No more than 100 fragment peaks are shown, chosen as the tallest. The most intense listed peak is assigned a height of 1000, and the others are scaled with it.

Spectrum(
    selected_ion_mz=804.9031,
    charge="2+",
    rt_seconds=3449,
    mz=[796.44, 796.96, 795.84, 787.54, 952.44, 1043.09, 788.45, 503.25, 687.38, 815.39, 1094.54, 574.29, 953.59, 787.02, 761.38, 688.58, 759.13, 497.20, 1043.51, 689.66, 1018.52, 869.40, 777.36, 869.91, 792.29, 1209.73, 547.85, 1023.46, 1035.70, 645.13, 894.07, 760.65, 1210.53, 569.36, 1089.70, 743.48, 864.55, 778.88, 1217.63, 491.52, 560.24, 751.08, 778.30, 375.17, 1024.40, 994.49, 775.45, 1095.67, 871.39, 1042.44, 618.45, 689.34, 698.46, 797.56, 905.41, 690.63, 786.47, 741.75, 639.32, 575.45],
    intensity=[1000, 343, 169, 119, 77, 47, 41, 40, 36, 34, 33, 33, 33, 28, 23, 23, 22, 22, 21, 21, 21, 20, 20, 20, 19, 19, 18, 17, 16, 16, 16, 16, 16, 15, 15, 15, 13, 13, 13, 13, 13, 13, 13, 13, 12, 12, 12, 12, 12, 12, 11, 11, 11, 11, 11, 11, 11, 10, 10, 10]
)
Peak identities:
| m/z | ion |
|---|---|
| 503.25 | y4 |
| 574.29 | y5 |
| 687.38 | y6 |
| 815.39 | y7 |
| 952.44 | y8 |
| 1094.54 | y10 |
| 497.20 | b5-H2O |
| 777.36 | b8-NH3 |
| 1018.52 | b10-NH3 |
| 795.84 | precursor-H2O^2+ |
| 575.45 | y5 13C |
| 778.30 | b8-NH3 13C |
| 953.59 | y8 13C |
| 1095.67 | y10 13C |
Sequence: QTAVDAAHQLAQAER [0.99]
Molecular formula: C66H109N23O24
Matched intensity: 20%
Backbone bonds with an ion: 6 of 14
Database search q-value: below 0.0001
Protein: Uncharacterized protein (AB1Y20_007492, A0AB34IVK8)
Neutral mass: 1607.792 Da

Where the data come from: Sample: Prymnesium parvum. Digestion: trypsin. Acquisition details: instrument Orbitrap Fusion, fragmentation CID. The fragment scans are low resolution (about ±0.5 m/z).